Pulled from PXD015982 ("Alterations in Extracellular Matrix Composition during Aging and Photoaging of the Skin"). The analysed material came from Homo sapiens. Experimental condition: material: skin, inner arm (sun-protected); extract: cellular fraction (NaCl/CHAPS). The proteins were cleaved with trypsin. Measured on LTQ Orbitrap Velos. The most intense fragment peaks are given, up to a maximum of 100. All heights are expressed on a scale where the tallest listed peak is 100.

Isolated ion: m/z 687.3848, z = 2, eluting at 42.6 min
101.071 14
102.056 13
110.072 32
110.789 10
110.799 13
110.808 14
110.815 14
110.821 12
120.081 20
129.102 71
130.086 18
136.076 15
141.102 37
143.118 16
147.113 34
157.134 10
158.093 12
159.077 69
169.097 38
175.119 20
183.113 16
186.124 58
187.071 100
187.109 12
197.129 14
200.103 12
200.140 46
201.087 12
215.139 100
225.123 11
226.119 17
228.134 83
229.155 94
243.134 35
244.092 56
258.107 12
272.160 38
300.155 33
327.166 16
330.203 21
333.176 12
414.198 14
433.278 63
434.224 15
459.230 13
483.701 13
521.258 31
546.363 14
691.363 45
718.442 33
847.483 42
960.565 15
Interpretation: DALNIETAIK(cam)TK
Assignment confidence: medium, 75%
Other contenders: n/a
Assigned peaks:
  102.056 E immonium
  129.102 y1-H2O
  130.086 y1-NH3
  147.113 y1
  159.077 a2
  187.071 b2
  272.160 a3
  300.155 b3
  414.198 b4
  433.278 y3
  546.363 y4
  718.442 y6
  847.483 y7
  960.565 y8